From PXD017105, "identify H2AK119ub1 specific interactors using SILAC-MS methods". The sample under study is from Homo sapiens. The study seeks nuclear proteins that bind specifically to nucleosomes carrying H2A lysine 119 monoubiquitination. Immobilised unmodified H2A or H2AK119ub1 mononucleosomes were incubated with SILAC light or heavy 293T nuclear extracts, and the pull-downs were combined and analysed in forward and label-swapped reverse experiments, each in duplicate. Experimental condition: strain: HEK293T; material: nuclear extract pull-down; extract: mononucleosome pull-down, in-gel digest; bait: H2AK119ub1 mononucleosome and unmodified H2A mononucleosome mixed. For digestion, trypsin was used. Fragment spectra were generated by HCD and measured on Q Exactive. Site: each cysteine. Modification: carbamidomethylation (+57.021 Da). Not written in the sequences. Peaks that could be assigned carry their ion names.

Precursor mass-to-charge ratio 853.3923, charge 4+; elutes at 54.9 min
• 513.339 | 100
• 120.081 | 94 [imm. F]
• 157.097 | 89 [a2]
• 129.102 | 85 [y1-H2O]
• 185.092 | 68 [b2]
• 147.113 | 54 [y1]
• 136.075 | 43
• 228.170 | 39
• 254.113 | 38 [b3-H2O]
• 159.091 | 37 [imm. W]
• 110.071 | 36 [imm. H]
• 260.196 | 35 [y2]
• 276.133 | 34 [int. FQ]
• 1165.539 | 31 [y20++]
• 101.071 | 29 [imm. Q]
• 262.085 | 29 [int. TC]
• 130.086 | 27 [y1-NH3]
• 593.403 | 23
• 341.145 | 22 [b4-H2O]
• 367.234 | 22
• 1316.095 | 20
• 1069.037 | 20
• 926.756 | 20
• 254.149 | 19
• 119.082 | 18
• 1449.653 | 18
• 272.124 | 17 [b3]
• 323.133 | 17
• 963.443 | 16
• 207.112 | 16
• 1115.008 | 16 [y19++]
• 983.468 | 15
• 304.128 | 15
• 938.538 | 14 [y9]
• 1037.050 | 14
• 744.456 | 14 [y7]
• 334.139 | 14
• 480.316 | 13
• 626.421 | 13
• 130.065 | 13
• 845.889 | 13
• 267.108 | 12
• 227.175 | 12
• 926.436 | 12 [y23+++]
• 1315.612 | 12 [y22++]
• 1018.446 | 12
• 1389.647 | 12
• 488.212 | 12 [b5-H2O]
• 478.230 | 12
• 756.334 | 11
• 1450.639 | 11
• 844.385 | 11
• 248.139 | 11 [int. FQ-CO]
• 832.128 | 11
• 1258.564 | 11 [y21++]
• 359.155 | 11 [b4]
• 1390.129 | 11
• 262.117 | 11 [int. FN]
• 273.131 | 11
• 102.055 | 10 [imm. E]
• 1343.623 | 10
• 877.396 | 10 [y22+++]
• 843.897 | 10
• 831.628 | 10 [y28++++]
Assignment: SPSSFQFNWTEEDTDRTCFHGHSLQGVLK (strong)
Modifications: only the fixed ones | Molecular formula: C149H216N42O49S | Backbone bonds with an ion: 13 of 28 | Order taken from the database: F5-Q6, E11-H20, G21-H22, S23-V27